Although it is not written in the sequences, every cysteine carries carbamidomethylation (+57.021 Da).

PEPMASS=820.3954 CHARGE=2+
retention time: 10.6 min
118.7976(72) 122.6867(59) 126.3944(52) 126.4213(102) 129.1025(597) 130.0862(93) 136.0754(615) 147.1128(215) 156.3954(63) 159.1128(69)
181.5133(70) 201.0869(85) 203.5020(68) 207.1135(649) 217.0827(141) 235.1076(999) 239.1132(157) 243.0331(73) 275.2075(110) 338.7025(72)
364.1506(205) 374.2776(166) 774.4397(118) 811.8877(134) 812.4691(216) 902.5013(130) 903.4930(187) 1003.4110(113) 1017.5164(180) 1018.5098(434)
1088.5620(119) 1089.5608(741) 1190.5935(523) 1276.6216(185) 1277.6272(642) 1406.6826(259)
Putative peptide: YAESTADENGVEVKK - confident
PTMs: none
Calculated mass: 1638.7737 Da
Precursor error: +1.6 ppm
Explained intensity: 53%
Bonds covered: 8 of 14
Source protein: FACT complex subunit (SMACR_03231, A0A8S8ZZT4)
Protein positions: 329-343
Neutral mass: 1638.776 Da
Fragment ions: b2 (235.1076); a2 (207.1135); imm(Y) (136.0754); y1-H2O (129.1025); y1 (147.1128); b3 (364.1506); y12 (1276.6216); y9 (1017.5164); y3 (374.2776); int ES (217.0827); p-NH3 2+ (811.8877); y8 (902.5013); y10 (1088.5620); y2 (275.2075); y1-NH3 (130.0862); int AE (201.0869)

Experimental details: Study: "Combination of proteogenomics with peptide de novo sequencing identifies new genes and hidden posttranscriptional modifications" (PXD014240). The sample under study is from Sordaria macrospora. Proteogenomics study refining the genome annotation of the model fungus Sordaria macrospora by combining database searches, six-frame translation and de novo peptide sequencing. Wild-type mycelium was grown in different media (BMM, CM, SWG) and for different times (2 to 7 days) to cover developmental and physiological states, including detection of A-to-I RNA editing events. Recorded for this sample: strain: R19027 (wild type); genotype: wild type; genome: PRJNA391581; material: mycelium; time: 7 days; medium: BMM liquid medium; method: trypsin digestion, pH 8. Proteolysis was carried out with trypsin.